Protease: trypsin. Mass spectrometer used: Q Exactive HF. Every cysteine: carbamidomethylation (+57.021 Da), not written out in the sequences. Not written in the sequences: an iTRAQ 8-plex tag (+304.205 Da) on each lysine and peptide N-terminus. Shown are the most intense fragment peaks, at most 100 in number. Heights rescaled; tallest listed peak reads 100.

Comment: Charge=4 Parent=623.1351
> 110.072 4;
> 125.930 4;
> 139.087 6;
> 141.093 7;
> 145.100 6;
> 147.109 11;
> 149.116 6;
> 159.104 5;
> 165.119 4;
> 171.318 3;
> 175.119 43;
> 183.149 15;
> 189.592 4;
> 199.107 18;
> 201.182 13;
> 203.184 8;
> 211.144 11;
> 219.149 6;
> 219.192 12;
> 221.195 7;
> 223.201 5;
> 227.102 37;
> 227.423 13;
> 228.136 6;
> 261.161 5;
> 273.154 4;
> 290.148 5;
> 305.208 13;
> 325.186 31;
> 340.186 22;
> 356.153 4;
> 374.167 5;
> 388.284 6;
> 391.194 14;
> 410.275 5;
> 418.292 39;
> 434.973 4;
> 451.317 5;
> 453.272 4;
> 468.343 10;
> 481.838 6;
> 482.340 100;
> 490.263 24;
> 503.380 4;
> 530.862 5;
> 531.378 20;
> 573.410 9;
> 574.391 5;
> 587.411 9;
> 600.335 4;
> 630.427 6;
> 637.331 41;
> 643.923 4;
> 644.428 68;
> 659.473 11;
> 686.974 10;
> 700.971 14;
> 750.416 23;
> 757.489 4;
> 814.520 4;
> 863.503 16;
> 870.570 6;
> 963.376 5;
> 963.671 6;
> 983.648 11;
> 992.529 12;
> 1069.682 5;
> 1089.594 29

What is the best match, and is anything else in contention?
LLKPLNIPELLFVTDR [high, 99%]

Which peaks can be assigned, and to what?
y1 at 175.119, internal PL-CO at 183.149, internal PE-CO at 199.107, internal PL at 211.144, internal PE at 227.102, internal LN at 228.136, internal LF at 261.161, y2 at 290.148, internal PLN at 325.186, internal IPE at 340.186, y3-NH3 at 374.167, y3 at 391.194, b1 at 418.292, internal IPEL at 453.272, b3 2+ at 482.340, y4 at 490.263, a2 at 503.380, b4 2+ at 530.862, b2 at 531.378, b5 2+ at 587.411, internal PELLF at 600.335, y5 at 637.331, b6 2+ at 644.428, b7 2+ at 700.971, y6 at 750.416, internal KPLN at 757.489, y7 at 863.503, b10 2+ at 870.570, b3 at 963.671, y8 at 992.529, y9 at 1089.594

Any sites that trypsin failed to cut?
Zero.

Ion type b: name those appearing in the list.
b1, b2, b3, b4, b5, b6, b7 and b10.